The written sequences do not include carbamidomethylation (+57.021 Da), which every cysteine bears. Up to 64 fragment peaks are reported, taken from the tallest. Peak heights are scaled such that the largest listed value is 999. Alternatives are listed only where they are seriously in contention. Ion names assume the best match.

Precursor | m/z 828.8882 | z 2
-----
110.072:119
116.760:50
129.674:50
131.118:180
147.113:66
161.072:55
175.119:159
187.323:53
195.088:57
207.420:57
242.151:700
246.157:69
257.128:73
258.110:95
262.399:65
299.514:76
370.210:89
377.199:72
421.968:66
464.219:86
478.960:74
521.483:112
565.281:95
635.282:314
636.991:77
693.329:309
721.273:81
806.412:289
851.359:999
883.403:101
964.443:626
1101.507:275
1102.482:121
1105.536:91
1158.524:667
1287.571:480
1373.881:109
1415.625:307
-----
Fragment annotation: 175.119 -> y1 +R, 246.157 -> y2 +A, 377.199 -> y3 +M, 635.282 -> y5 +EE, 851.359 -> y7 +SE, 964.443 -> y8 +L, 1101.507 -> y9 +H, 1158.524 -> y10 +G, 1287.571 -> y11 +E, 1415.625 -> y12 +Q, 242.151 -> b2 +LQ, 370.210 -> b3 +Q, 693.329 -> b6 +EGH, 806.412 -> b7 +L, 195.088 -> int GH, 258.110 -> int QE, 110.072 -> H immonium
Peptide candidates:
* LQQEGHLSEEEMAR, probability 99%
Modified residues: none | Chemical formula: C67H109N21O26S | Calculated monoisotopic mass: 1655.7573 Da | Explained intensity: 76% | Protein: Trifunctional purine biosynthetic protein adenosine-3 (GART, P22102) | Residues: 716-729 | Order not fixed by the main ion series: L1-Q2, S8-E9

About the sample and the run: The material is from Homo sapiens. Experimental condition: strain: HEK293T; material: cells; method: Q Exactive, data-dependent MS/MS. Fragmentation was carried out by HCD.